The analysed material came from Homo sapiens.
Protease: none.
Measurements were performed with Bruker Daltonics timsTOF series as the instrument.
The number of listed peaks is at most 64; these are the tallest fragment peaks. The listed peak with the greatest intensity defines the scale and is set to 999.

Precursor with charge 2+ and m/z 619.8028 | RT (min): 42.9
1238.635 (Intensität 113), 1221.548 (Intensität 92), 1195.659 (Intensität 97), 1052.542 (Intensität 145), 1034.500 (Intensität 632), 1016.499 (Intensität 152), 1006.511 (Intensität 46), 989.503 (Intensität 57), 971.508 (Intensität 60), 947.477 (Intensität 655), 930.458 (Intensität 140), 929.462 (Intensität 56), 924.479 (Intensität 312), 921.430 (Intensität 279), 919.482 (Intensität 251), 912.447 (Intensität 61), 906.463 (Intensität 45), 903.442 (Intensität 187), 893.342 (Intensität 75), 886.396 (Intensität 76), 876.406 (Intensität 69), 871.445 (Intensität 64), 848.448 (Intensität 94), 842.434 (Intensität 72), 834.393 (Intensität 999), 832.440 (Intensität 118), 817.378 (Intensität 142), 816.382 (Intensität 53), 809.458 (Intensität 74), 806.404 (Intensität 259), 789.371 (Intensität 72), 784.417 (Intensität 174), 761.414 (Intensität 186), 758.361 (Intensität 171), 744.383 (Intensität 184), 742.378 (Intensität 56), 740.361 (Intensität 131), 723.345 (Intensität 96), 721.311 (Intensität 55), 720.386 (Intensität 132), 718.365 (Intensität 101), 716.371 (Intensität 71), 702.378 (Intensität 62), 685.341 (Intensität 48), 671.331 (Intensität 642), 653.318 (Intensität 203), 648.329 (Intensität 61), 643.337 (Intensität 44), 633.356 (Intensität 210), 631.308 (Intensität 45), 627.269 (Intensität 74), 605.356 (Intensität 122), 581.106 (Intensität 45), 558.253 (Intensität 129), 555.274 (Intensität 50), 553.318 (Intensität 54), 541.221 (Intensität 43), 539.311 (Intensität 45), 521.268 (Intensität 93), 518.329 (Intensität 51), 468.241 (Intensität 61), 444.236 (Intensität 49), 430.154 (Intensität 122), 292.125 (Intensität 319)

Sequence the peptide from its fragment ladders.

Charge 2+ and m/z 619.8028 put the neutral mass of the precursor at 1237.591 Da.

y fragments, read from the C-terminus, starting with one water and one proton (19.018):
y2 292.125: +273.107 = a gap that could be S + W
y ion 809.458: +517.333 = a gap, left open
y ion 924.479: +115.021 = D
y ion 1052.542: +128.063 = Q
MH+ - last y ion: 186.06 = a gap that could be A + D, or E + G

b ladder, starting at 1.007 for a proton, read from the N-terminus:
b ion 430.154: +429.147 = a gap, left open
b ion 558.253: +128.099 = K
b ion 671.331: +113.078 = L/I
b ion 834.393: +163.062 = Y
b ion 947.477: +113.084 = L/I
b ion 1034.500: +87.023 = S
The gap from the last b ion to the whole peptide (MH+, less water) is 186.09, which corresponds to W

Reading, N- to C-terminus: <gap 186.06>QDKLYLSW (unresolved stretches are given as masses). Any L could be I.

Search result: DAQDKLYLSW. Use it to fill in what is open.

DA accounts for the 186.06 gap (calc. 186.064).
The whole peptide comes to 1237.598 Da, against 1237.591 measured.

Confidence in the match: secure
Ions assigned:
292.125	y2
430.154	b4
518.329	int KLYL
541.221	b5-NH3
558.253	b5
643.337	a6
653.318	b6-H2O
671.331	b6
806.404	a7
809.458	y6
816.382	b7-H2O
817.378	b7-NH3
834.393	b7
906.463	y7-H2O
919.482	a8
924.479	y7
929.462	b8-H2O
930.458	b8-NH3
947.477	b8
1006.511	a9
1016.499	b9-H2O
1034.500	b9
1052.542	y8